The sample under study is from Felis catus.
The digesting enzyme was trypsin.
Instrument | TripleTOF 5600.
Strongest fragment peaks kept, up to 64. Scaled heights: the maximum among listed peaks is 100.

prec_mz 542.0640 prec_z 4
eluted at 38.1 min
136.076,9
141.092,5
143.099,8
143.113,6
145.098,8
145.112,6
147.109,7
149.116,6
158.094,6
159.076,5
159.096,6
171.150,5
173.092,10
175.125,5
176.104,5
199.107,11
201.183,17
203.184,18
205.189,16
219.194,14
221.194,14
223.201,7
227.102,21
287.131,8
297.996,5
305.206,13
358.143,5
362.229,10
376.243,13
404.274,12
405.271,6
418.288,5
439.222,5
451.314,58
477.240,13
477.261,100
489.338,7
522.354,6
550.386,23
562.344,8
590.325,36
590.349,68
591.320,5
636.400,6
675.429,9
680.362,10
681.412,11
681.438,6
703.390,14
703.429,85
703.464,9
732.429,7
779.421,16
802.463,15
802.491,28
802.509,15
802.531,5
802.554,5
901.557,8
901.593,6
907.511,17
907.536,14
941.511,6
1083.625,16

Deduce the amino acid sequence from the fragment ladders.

Precursor neutral mass is 2164.227 Da (m/z 542.0640, charge state 4+).

y series | from C-terminus | start H2O + H+ (19.018):
y1 451.314: +432.296 = K(+304.21)
y2 550.386: +99.072 = V
y3 681.438: +131.052 = M
From: last y ion; to: whole peptide (MH+); difference: 1483.80 = residues not identified by this step

For the b series, read from the N-terminus and start from a proton (1.007):
b1 362.229: +361.222 = G with the terminal +304.21
b2 477.261: +115.032 = D
b3 590.349: +113.088 = L/I
b4 703.429: +113.080 = L/I
b5 802.491: +99.062 = V
b6 901.557: +99.066 = V

From b 901.557, y 681.438 and the neutral mass: 583.25 = residues not identified by this step

From these steps alone: (itraq8)-GDLLVV(583.25 Da)MVK(itraq8). Each L may be isoleucine.

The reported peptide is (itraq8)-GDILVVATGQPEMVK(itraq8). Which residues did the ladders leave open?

583.25: ATGQPE, 583.260 by calculation
The whole peptide comes to 2164.239 Da, against 2164.227 measured.

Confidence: 0.99
Identified fragments: [(477.261, "b2"), (703.429, "b4"), (590.349, "b3"), (451.314, "y1"), (802.491, "b5"), (550.386, "y2"), (227.102, "PE internal"), (907.511, "y5"), (199.107, "PE-CO internal"), (173.092, "AT internal"), (362.229, "b1"), (675.429, "a4"), (145.098, "AT-CO internal"), (287.131, "TGQ internal"), (562.344, "a3"), (901.557, "b6"), (681.438, "y3"), (159.076, "TG internal"), (358.143, "PEM internal")]